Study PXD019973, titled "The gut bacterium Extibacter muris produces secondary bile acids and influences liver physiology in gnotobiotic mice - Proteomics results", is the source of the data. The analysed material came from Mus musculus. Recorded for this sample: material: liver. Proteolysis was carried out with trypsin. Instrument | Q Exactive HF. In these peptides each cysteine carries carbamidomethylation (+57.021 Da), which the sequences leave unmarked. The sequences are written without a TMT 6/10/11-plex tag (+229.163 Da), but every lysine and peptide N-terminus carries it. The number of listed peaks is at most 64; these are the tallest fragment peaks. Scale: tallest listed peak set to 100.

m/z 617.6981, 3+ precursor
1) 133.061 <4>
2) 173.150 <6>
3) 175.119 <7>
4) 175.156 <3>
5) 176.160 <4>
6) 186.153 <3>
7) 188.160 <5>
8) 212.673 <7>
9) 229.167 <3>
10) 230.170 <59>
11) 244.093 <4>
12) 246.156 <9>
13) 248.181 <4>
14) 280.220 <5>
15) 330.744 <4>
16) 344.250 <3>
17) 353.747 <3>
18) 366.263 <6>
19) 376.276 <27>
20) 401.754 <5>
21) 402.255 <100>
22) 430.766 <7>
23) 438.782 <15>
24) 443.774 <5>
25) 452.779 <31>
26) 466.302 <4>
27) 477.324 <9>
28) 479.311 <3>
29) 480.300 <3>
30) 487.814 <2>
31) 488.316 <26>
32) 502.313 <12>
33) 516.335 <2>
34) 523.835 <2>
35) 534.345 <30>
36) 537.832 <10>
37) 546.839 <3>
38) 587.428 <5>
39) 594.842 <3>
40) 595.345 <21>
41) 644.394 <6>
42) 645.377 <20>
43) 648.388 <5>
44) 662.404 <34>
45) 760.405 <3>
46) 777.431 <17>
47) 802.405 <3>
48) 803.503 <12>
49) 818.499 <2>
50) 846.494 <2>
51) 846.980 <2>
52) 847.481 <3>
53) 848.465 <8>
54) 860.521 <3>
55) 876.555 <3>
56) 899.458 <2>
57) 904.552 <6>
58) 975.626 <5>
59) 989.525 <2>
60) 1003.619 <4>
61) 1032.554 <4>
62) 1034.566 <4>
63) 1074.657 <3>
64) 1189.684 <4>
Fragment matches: 376.276 y1; 477.324 y2; 534.345 y3; 662.404 y4; 777.431 y5; 848.465 y6; 587.428 b1; 803.503 b3; 402.255 b3^2+; 904.552 b4; 452.779 b4^2+; 1003.619 b5; 502.313 b5^2+; 1074.657 b6; 537.832 b6^2+; 1189.684 b7; 595.345 b7^2+; 516.335 y3-H2O; 644.394 y4-H2O; 645.377 y4-NH3; 760.405 y5-NH3; 443.774 b4-H2O^2+; 876.555 a4; 975.626 a5; 244.093 internal-N[Deamidated]Q; 230.170 intact tag
Peptide: KTDTVAN[Deamidated]QGTK 0.99
Modifications: deamidation on N7
Elemental formula: C71[13C]12H142N17[15N]3O26
Monoisotopic mass: 1850.0718 Da
Precursor error: +0.4 ppm
Backbone bonds with an ion: 9 of 10
Neutral mass: 1850.072 Da